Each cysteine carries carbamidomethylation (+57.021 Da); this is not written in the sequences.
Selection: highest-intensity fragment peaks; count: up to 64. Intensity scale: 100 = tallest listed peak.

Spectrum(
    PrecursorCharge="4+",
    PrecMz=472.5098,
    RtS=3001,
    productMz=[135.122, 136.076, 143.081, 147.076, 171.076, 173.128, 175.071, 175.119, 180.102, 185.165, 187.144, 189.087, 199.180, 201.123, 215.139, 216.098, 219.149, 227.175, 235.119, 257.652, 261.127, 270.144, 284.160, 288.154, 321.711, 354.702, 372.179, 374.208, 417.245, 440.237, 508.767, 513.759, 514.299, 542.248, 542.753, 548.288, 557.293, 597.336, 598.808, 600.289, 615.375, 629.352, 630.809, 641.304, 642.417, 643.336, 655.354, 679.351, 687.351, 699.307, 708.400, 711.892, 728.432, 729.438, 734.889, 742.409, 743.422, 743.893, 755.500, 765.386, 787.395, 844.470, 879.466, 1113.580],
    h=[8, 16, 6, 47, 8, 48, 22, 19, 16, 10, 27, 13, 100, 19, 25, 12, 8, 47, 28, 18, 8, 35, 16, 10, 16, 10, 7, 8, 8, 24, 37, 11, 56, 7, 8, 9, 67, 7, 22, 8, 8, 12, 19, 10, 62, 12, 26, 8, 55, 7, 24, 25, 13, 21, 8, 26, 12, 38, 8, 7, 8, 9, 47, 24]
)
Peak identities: 175.119 = y(1), 417.245 = y(3), 514.299 = y(4), 257.652 = y(4)++, 643.336 = y(5), 742.409 = y(6), 879.466 = y(7), 440.237 = y(7)++, 508.767 = y(8)++, 1113.580 = y(9), 557.293 = y(9)++, 630.809 = y(10)++, 687.351 = y(11)++, 743.893 = y(12)++, 175.071 = b(2), 288.154 = b(3), 548.288 = y(9)-H2O++, 598.808 = y(10)-CH4SO++, 655.354 = y(11)-CH4SO++, 711.892 = y(12)-CH4SO++, 734.889 = y(12)-H2O++, 270.144 = b(3)-H2O, 147.076 = a(2), 173.128 = int(SL-CO), 199.180 = int(LI-CO), 201.123 = int(SL), 227.175 = int(LI), 235.119 = int(PH), 261.127 = int(LM(ox)), 372.179 = int(PHH), 374.208 = int(ILM(ox)), 600.289 = int(PHHVE)
Likeliest peptide: SSLIILM(ox)PHHVEPLER, very high, 99%
Modified residues: oxidation on M7; Calculated mass: 1886.0084 Da; Share of listed intensity explained: 68%; Bond coverage: 13 of 15; Protein: Serpin H1 (SERPINH1, P50454); Species: Homo sapiens

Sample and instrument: The sample was taken from Homo sapiens. Sample details: run type: fraction series; material: primary fibroblasts, quiescent; genotype: mixed 1:1: Atg5 knockout and wild type with vector; method: SILAC 13C6 Arg/Lys heavy (wild type) vs light (Atg5-/-), high-pH fractionation, Q Exactive; silac mix: heavy wild type plus vector, light Atg5-/-; fraction: fraction 6. Dissociation method: HCD.